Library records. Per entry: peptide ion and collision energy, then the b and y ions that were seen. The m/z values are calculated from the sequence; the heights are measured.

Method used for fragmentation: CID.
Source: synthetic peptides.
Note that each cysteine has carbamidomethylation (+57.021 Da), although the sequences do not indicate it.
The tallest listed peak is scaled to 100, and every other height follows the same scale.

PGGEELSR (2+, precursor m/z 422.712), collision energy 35
155.081	15	b2
175.119	8	y1
212.103	8	b3
262.151	12	y2
317.164	1	y5 2+
341.146	22	b4
374.185	2	y7 2+
375.235	25	y3
470.188	8	b5
504.278	36	y4
583.272	4	b6
633.320	7	y5
670.304	2	b7
690.342	50	y6
747.363	100	y7

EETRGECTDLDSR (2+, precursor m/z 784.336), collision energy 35
259.092	1	b2
262.151	71	y2
353.672	1	y6 2+
360.140	1	b3
377.178	1	y3
482.195	1	b8 2+
490.262	33	y4
498.209	1	y8 2+
516.241	4	b4
573.263	1	b5
596.251	1	b10 2+
605.289	3	y5
655.294	59	y11 2+
697.280	1	b12 2+
702.305	8	b6
706.337	3	y6
719.815	14	y12 2+
862.336	1	b7
866.367	9	y7
963.384	1	b8
995.410	1	y8
1052.431	9	y9
1078.411	48	b9
1191.495	4	b10
1208.532	1	y10
1306.522	100	b11
1309.580	2	y11
1393.554	3	b12

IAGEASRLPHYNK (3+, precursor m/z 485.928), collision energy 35
147.113	1	y1
185.128	10	b2
212.613	1	y3 2+
242.150	1	b3
261.156	1	y2
281.143	1	y4 2+
329.669	1	y5 2+
343.185	2	b7 2+
371.193	2	b4
386.211	2	y6 2+
399.727	2	b8 2+
424.219	3	y3
448.253	2	b9 2+
464.262	1	y7 2+
507.778	2	y8 2+
516.783	1	b10 2+
529.262	1	b6
543.296	14	y9 2+
561.278	1	y4
607.817	6	y10 2+
655.336	2	b12 2+
658.331	3	y5
671.847	100	y12 2+
685.363	1	b7
771.415	1	y6
798.447	1	b8
1032.558	1	b10

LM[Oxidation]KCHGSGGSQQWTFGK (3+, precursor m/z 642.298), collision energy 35
195.114	1	b3 2+
204.134	3	y2
261.127	11	b2
275.130	4	b4 2+
343.659	13	b5 2+
351.203	33	y3
372.170	4	b6 2+
389.222	5	b3
415.686	16	b7 2+
444.197	8	b8 2+
447.727	2	y7 2+
452.250	31	y4
472.707	12	b9 2+
491.243	5	y8 2+
516.224	8	b10 2+
548.265	25	y10 2+
549.252	21	b4
580.253	30	b11 2+
620.291	100	y12 2+
638.330	2	y5
686.311	18	b5
688.821	17	y13 2+
737.322	17	b13 2+
743.333	5	b6
766.388	31	y6
768.836	16	y14 2+
787.846	29	b14 2+
830.365	8	b7
832.884	100	y15 2+
861.380	26	b15 2+
887.386	2	b8
889.891	21	b16 2+
894.447	13	y7
906.401	9	y16 2+
944.408	5	b9
981.479	9	y8
1031.440	3	b10
1038.500	4	y9
1095.522	17	y10
1159.498	1	b11
1182.554	6	y11
1239.575	5	y12
1376.634	1	y13

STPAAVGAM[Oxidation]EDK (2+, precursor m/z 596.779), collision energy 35
189.087	1	b2
262.140	1	y2
286.140	1	b3
333.642	1	y6 2+
357.177	1	b4
383.176	1	y7 2+
391.182	1	y3
418.695	1	y8 2+
428.214	3	b5
454.213	1	y9 2+
502.740	100	y10 2+
527.282	5	b6
538.218	2	y4
553.263	1	y11 2+
584.304	1	b7
609.255	3	y5
655.341	1	b8
666.276	19	y6
765.345	9	y7
802.376	1	b9
836.382	4	y8
907.419	1	y9
931.419	1	b10
1004.472	9	y10
1046.446	1	b11
1105.519	1	y11

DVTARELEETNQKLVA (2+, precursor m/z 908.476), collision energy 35
302.207	1	y3
316.150	1	b3
387.187	1	b4
430.302	2	y4
516.272	1	y9 2+
522.254	1	b9 2+
543.289	4	b5
558.361	1	y5
572.778	1	b10 2+
572.814	1	y10 2+
629.799	1	b11 2+
672.331	6	b6
672.404	6	y6
693.828	6	b12 2+
715.386	1	y12 2+
757.876	8	b13 2+
773.452	4	y7
785.415	20	b7
801.428	3	y14 2+
814.418	100	b14 2+
850.963	15	y15 2+
863.952	84	b15 2+
914.458	19	b8
1031.537	2	y9
1043.500	27	b9
1144.548	18	b10
1144.621	18	y10
1258.591	12	b11
1273.663	1	y11
1386.650	27	b12
1429.765	1	y12
1500.802	1	y13
1514.745	4	b13
1601.849	1	y14
1627.829	1	b14

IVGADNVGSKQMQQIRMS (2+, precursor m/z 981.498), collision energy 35
341.218	1	b4
393.191	14	y3
456.245	3	b5
471.256	1	b10 2+
506.276	10	y4
535.285	1	b11 2+
570.288	2	b6
575.297	1	y9 2+
618.813	1	y10 2+
634.334	16	y5
647.324	6	y11 2+
669.357	7	b7
696.858	3	y12 2+
726.378	2	b8
728.864	2	b14 2+
753.879	58	y13 2+
762.393	21	y6
785.406	3	b15 2+
811.393	13	y14 2+
813.410	2	b9
846.911	11	y15 2+
863.457	23	b16 2+
875.422	74	y16 2+
893.433	38	y7
924.956	16	y17 2+
928.977	12	b17 2+
941.505	5	b10
1021.492	45	y8
1069.564	9	b11
1149.587	21	y9
1200.604	8	b12
1236.619	19	y10
1293.640	100	y11
1328.663	6	b13
1392.709	13	y12
1456.721	5	b14
1506.752	12	y13
1569.805	7	b15
1621.778	6	y14
1692.816	1	y15
1749.837	5	y16
1848.906	1	y17